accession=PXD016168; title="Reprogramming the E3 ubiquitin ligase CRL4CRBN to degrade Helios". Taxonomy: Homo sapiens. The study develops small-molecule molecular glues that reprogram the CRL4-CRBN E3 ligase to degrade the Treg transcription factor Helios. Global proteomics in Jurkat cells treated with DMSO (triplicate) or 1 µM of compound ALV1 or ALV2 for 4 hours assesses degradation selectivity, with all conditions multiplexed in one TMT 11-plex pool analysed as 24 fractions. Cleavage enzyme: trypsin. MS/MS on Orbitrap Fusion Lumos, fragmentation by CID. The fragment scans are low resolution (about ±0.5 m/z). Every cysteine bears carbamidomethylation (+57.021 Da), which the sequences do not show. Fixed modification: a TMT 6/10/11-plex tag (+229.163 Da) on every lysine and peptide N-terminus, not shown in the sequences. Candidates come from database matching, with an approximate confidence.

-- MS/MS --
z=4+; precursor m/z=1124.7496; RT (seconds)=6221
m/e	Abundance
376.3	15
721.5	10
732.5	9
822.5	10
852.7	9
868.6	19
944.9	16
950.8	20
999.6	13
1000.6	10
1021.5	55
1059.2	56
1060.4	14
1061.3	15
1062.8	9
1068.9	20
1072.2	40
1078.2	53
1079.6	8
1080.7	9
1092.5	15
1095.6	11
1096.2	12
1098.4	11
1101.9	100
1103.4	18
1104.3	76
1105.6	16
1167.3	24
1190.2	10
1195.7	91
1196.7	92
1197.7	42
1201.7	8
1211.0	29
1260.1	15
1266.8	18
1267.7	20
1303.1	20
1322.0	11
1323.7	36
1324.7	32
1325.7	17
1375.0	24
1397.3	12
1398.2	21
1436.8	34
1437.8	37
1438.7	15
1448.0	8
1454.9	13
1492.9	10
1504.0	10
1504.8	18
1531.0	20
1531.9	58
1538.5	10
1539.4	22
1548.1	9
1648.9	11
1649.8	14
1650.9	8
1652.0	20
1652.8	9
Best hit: EFTSQQEEDLPDQCCGSHGNEDNVSHAPVMFETDK
Assignment confidence: confident, 98%
Calculated monoisotopic mass: 4494.9681 Da
Intensity explained: 28%
Protein: BLOC-2 complex member HPS5 (HPS5, Q9UPZ3)
Location: 483-517
Peak identities: y(8) at 1195.7, b(10) 13C at 1437.8, b(9) at 1323.7, b(10) at 1436.8, b(9) 13C at 1324.7, y(25)^2 at 1531.0, y(5) at 868.6, y(9) at 1266.8, y(1) at 376.3, b(12) 13C at 1649.8, y(6) at 999.6, b(22)^2 at 1397.3, b(12) at 1648.9, y(7) at 1098.4, b(24)^2 at 1504.0, y(6) 13C at 1000.6, y(4) at 721.5, b(5) at 822.5, y(13)^2 at 852.7, b(7) at 1079.6